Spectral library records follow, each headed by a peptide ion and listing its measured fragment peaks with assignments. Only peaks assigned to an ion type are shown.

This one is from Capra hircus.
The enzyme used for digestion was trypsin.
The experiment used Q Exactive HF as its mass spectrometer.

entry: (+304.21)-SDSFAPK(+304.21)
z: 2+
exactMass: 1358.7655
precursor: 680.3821
peak_list:
  - [305.21, 18, "intact tag"]
  - [392.24, 21, "b1"]
  - [451.31, 25, "y1"]
  - [507.27, 71, "b2"]
  - [548.37, 100, "y2"]
  - [576.29, 17, "b3-H2O"]
  - [594.30, 43, "b3"]
  - [713.37, 39, "a4"]
  - [723.36, 25, "b4-H2O"]
  - [741.37, 59, "b4"]
  - [784.41, 16, "a5"]
  - [812.41, 58, "b5"]
  - [951.51, 18, "y6-NH3"]
Reliability: 0.90

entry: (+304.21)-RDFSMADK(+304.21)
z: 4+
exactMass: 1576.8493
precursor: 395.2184
peak_list:
  - [104.05, 71, "immonium M"]
  - [231.16, 7, "b1^2+"]
  - [288.67, 79, "b2^2+"]
  - [305.21, 8, "intact tag"]
  - [362.21, 23, "b3^2+"]
  - [390.72, 8, "precursor-H2O^4+"]
  - [405.72, 100, "b4^2+"]
  - [451.31, 31, "y1"]
  - [471.24, 28, "b5^2+"]
  - [506.76, 9, "b6^2+"]
  - [559.32, 13, "b2-NH3"]
  - [566.34, 12, "y2"]
  - [782.44, 11, "a4"]
  - [792.42, 22, "b4-H2O"]
  - [793.42, 10, "b4-NH3"]
  - [810.44, 21, "b4"]
Reliability: 0.99

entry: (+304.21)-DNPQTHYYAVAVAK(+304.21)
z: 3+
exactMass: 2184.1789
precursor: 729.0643
peak_list:
  - [110.07, 100, "immonium H"]
  - [136.08, 15, "immonium Y"]
  - [305.21, 10, "intact tag"]
  - [420.24, 20, "b1"]
  - [451.31, 24, "y1"]
  - [490.25, 13, "b6-H2O^2+"]
  - [490.74, 7, "b6-NH3^2+"]
  - [499.25, 44, "b6^2+"]
  - [522.35, 19, "y2"]
  - [534.28, 36, "b2"]
  - [580.78, 25, "b7^2+"]
  - [621.42, 9, "y3"]
  - [662.32, 20, "b8^2+"]
  - [692.46, 12, "y4"]
  - [697.84, 21, "b9^2+"]
  - [759.39, 20, "b4"]
  - [832.45, 7, "a5"]
  - [842.42, 18, "b5-H2O"]
  - [860.44, 31, "b5"]
  - [862.56, 6, "y6"]
  - [997.48, 6, "b6"]
Reliability: 0.99

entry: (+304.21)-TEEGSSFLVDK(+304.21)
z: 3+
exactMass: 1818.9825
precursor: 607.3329
peak_list:
  - [102.06, 21, "immonium E"]
  - [305.21, 28, "intact tag"]
  - [406.26, 24, "b1"]
  - [451.31, 76, "y1"]
  - [535.30, 50, "b2"]
  - [566.34, 98, "y2"]
  - [664.35, 27, "b3"]
  - [665.41, 62, "y3"]
  - [721.36, 34, "b4"]
  - [778.49, 19, "y4"]
  - [790.38, 18, "b5-H2O"]
  - [808.40, 29, "b5"]
  - [867.44, 20, "a6"]
  - [877.42, 100, "b6-H2O"]
  - [895.43, 56, "b6"]
  - [1014.50, 26, "a7"]
  - [1024.49, 29, "b7-H2O"]
  - [1042.49, 36, "b7"]
Reliability: 0.99